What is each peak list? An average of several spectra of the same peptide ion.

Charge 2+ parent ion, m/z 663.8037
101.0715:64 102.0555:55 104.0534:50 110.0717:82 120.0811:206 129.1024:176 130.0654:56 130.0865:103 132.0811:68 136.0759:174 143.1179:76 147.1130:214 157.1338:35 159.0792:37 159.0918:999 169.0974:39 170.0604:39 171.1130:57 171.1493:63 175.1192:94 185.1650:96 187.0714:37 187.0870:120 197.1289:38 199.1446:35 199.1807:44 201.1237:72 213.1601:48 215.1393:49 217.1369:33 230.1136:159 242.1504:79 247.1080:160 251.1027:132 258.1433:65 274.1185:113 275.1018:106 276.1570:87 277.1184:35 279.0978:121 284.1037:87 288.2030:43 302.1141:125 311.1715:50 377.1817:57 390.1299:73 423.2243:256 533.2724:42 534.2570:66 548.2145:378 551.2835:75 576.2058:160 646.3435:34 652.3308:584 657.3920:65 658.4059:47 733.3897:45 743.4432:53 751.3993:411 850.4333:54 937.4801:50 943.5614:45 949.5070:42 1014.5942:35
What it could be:
  Q[Gln->pyro-Glu]YDWVTQFEK (prob. 99%)
Modifications: cyclisation to pyroglutamate on Q1
Formula: C63H83N13O19
Calculated mass: 1325.5928 Da
Explained intensity: 75%
Bonds covered: 8 of 9
Protein: Bifunctional polyhydroxybutyrate synthase / ABC transporter periplasmic binding protein (ydcS, P76108)
Location: 53-62
Order not fixed by the main ion series: Q1-Y2
Peak labels:
immonium Q 101.0715
immonium E 102.0555
immonium F 120.0811
y1-18 129.1024
y1-17 130.0865
immonium Y 136.0759
y1 147.1130
immonium W 159.0918
internal-VT 201.1237
internal-TQ 230.1136
a2 247.1080
internal-YD-28 251.1027
y2-18 258.1433
internal-DW-28 274.1185
b2 275.1018
y2 276.1570
internal-FE 277.1184
internal-YD 279.0978
internal-DW 302.1141
internal-TQF 377.1817
b3 390.1299
y3 423.2243
y4-18 533.2724
y4-17 534.2570
a4 548.2145
y4 551.2835
b4 576.2058
y5 652.3308
y6-18 733.3897
y6 751.3993
y7 937.4801

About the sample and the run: The biological source of the sample is Escherichia coli. Fragmentation method: HCD.